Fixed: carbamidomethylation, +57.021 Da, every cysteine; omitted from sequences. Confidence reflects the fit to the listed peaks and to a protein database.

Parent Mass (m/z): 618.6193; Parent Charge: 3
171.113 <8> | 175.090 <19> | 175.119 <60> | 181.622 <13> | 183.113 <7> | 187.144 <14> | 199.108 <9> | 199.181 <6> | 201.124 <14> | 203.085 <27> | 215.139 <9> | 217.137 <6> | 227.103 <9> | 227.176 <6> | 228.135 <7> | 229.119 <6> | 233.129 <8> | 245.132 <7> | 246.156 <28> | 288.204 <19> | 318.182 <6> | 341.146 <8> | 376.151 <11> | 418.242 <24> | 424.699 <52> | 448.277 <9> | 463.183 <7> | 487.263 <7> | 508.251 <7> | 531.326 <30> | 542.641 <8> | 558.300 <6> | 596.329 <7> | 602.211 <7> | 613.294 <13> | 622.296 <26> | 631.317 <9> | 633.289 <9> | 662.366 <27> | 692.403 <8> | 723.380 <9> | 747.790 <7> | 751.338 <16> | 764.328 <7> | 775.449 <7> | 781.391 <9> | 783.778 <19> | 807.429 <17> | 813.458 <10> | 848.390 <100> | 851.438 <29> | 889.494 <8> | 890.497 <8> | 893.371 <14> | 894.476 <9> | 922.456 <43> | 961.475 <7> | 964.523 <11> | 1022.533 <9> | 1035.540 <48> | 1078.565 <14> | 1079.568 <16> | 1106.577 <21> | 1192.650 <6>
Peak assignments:
171.113 b2
175.119 y1
246.156 y2
318.182 b3
341.146 PEN internal
424.699 y7++
463.183 FAED internal
508.251 y4
622.296 y5
633.289 b6
751.338 y6
764.328 b7
848.390 y7
893.371 b8
961.475 y8
Top candidate: VAFAEDMELPENFDAR - almost certain, 99%
Modifications: none; Chemical formula: C81H120N20O28S; Matched intensity: 35%; Neutral mass: 1852.836 Da
Probably mixed in: MALDDMISTLK (2+, m/z 619.31): b2 203.085, y4 448.277, y6 692.403, y7 807.429, y8 922.456, y9 1035.540, y10 1106.577

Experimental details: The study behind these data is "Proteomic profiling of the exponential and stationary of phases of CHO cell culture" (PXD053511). Taxonomy: Cricetulus griseus. Proteolytic enzyme: trypsin. Fragmentation by HCD; spectra measured on Orbitrap Eclipse.